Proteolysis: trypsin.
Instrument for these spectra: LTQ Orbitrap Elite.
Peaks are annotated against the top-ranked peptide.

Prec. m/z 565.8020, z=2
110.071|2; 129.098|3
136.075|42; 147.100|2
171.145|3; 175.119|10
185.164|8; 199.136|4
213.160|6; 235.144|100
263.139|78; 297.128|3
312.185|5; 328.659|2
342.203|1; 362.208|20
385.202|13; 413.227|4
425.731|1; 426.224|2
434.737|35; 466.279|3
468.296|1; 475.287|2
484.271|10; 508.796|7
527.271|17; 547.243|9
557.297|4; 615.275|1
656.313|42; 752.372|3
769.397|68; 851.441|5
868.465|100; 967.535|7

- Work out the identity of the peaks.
  y1 175.119, y3 413.227, y4 527.271, y5 656.313, y5(2+) 328.659, y6 769.397, y6(2+) 385.202, y7 868.465, y7(2+) 434.737, y8 967.535, y8(2+) 484.271, b2 263.139, b3 362.208, y6-17 752.372, y7-17 851.441, y7-18(2+) 425.731, y7-17(2+) 426.224, a2 235.144, internal-VL-28 185.164, internal-VL 213.160, internal-VLE 342.203, imm. H 110.071, imm. Y 136.075

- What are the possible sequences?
  YVVLENTHR (99%)

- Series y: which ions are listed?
  y1, y3, y4, y5, y6, y7 and y8.

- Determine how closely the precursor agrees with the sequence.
  Since the calculated m/z is 565.8013, the error works out to +1.3 ppm.

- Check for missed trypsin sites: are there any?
  None were missed.

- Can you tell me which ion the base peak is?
  m/z 235.144 = a2; the first 2 residues (YV), charge 1+, minus CO.